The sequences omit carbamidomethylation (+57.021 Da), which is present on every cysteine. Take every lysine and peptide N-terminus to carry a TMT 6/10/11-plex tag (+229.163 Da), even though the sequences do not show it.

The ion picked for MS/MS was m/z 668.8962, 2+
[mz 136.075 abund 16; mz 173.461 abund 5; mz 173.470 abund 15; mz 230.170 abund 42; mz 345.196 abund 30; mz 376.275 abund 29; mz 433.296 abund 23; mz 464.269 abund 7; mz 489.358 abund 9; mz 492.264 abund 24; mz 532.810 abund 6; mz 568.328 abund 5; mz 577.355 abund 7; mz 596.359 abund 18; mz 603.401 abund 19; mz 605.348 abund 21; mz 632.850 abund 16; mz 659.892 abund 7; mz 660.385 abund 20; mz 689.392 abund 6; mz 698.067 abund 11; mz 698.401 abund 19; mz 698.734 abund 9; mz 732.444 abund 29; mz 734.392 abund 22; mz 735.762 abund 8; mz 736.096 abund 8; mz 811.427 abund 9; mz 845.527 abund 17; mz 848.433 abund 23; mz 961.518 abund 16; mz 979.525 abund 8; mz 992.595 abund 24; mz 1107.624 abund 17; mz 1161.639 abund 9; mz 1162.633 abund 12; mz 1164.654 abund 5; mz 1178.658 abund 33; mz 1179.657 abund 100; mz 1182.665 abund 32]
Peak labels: 230.17 = intact tag; 345.20 = b1; 376.28 = y1; 464.27 = a2; 489.36 = y2; 492.26 = b2; 577.36 = a3; 603.40 = y3; 605.35 = b3; 659.89 = precursor-H2O²⁺; 660.39 = precursor-NH3²⁺; 732.44 = y4; 734.39 = b4; 845.53 = y5; 848.43 = b5; 961.52 = b6; 992.60 = y6
Possible peptides:
* DFIENLK (99%)
Molecular formula: C56[13C]8H103N11[15N]2O17; Calculated monoisotopic mass: 1335.7804 Da; Bond coverage: 6 of 6; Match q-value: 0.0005; From protein: AB hydrolase-1 domain-containing protein (CTHT_0024670, G0S5L4); Taxon: Chaetomium thermophilum; Residues the ladder does not order: none

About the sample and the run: Species: Thermochaetoides thermophila. Conditions of this sample: strain: CGMCC 3.17990; material: mycelium; medium: CCM medium; time: 3 days growth; temperature: 30, 50 and 55 °C mixed in one TMT set; fraction: 2. Digestion: trypsin. Instrument and fragmentation method: Q Exactive Plus, HCD.